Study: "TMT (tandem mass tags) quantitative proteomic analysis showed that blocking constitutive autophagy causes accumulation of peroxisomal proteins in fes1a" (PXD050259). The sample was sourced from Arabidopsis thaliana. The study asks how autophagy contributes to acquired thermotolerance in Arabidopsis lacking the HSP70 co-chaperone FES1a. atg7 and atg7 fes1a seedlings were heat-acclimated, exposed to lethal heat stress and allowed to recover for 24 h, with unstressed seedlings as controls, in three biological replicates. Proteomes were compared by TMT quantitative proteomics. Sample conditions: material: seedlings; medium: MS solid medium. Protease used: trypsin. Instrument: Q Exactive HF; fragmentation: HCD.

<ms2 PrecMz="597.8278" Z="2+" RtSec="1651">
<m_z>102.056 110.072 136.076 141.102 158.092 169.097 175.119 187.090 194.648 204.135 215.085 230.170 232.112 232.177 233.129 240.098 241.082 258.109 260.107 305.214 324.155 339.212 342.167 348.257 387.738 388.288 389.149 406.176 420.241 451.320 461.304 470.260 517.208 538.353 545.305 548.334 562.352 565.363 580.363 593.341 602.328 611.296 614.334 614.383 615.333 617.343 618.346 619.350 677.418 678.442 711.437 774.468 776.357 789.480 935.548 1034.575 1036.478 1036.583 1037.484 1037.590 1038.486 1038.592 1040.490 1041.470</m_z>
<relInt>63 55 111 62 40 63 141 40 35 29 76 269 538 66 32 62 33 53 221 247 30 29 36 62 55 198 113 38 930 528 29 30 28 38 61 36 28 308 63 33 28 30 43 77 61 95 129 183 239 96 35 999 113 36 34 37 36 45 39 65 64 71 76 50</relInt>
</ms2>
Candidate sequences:
  C[Carbamidomethyl]VEQINK[TMTpro]	highly likely
Elemental formula: C44[13C]7H88N12[15N]2O16S
Calculated monoisotopic mass: 1193.6399 Da
Precursor mass error: +1.0 ppm
Explained intensity: 30%
Backbone bonds with an ion: 5 of 6
Observed mass: 1193.641 Da
Residues the ladder does not order: C1-V2
Peaks accounted for: 232.112: a(2)+, 451.320: y(1)+, 565.363: y(2)+, 305.214: whole tag, 260.107: b(2)+, 389.149: b(3)+, 678.442: y(3)+, 102.056: Imm-E, 789.480: y(4)-NH3+, 548.334: y(2)-NH3+, 935.548: y(5)+, 470.260: internal VEQI, 517.208: b(4)+